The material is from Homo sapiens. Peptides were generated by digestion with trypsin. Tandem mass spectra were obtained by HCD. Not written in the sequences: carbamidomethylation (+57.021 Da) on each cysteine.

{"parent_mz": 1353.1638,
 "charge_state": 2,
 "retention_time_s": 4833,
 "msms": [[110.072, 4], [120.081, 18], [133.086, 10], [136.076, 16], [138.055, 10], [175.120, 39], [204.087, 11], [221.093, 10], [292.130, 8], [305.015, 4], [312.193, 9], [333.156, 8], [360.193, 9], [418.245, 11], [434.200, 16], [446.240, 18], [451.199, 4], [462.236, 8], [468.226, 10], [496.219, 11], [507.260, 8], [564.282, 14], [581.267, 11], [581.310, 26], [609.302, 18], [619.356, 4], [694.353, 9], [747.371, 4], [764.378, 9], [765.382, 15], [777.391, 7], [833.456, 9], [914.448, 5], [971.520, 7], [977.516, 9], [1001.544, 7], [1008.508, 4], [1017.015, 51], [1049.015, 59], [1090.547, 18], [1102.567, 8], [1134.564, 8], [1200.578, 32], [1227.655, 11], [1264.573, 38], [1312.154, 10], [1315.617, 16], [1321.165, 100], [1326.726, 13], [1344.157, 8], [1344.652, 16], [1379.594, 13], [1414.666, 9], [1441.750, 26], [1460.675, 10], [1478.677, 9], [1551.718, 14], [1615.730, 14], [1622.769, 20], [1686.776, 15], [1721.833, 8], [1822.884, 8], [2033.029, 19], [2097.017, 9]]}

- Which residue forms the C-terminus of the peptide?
  Residue: arginine (R).

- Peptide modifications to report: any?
  Yes, report oxidation on M19.

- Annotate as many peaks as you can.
  - 175.120: y1
- 434.200: y4
- 581.267: y5
- 694.353: y6
- 1264.573: y11
- 1379.594: y12
- 1478.677: y13
- 1615.730: y14
- 1686.776: y15
- 2097.017: y19
- 1049.015: y19++
- 221.093: b2
- 292.130: b3
- 496.219: b5
- 609.302: b6
- 1227.655: b12
- 1326.726: b13
- 1441.750: b14
- 777.391: y7-CH4SO
- 914.448: y8-CH4SO
- 1200.578: y11-CH4SO
- 1414.666: y13-CH4SO
- 1460.675: y13-H2O
- 1622.769: y15-CH4SO
- 1721.833: y16-CH4SO
- 1822.884: y17-CH4SO
- 2033.029: y19-CH4SO
- 1017.015: y19-CH4SO++
- 1001.544: b10-H2O
- 468.226: a5
- 581.310: a6
- 1321.165: p-CH4SO++
- 1344.157: p-H2O++
- 1344.652: p-NH3++
- 312.193: PIT internal
- 333.156: GAFG internal
- 619.356: PITVAH internal
- 110.072: imm. H
- 120.081: imm. F
- 136.076: imm. Y

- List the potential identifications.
  YGAFGLPITVAHVDGQTHM(ox)LFGSDR - 99%